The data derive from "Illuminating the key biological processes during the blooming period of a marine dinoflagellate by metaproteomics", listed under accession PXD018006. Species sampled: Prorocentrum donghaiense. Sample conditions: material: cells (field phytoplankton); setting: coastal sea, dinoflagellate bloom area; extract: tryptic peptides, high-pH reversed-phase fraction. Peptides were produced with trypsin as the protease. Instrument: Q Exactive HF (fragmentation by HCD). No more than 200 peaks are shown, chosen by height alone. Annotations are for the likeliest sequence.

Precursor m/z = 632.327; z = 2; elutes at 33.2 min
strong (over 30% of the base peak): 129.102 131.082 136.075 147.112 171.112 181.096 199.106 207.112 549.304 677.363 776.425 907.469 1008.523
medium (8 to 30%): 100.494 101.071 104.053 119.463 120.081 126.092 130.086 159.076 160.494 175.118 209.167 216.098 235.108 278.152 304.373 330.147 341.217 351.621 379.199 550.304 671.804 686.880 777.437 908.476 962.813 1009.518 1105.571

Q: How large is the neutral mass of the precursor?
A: The expression (m/z − 1.00728) × 2 evaluates to 1262.639 Da.

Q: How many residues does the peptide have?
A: 12 amino acid residues.

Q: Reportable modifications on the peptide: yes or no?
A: The answer is no.

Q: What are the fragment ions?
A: 147.112: y1; 278.152: y2; 379.199: y3; 549.304: y5; 677.363: y6; 776.425: y7; 907.469: y8; 1008.523: y9; 1105.571: y10; 159.076: b2; 129.102: y1-H2O; 130.086: y1-NH3; 131.082: a2; 171.112: int GL; 181.096: int TP-H2O; 199.106: int TP; 330.147: int PTM; 101.071: immonium Q; 104.053: immonium M; 550.304: y5 isotope; 908.476: y8 isotope; 1009.518: y9 isotope

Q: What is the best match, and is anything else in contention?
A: GTPTMVQGLTMK (prob. 99%)

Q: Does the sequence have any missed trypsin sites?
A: Count: 0.

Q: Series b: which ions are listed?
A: b2.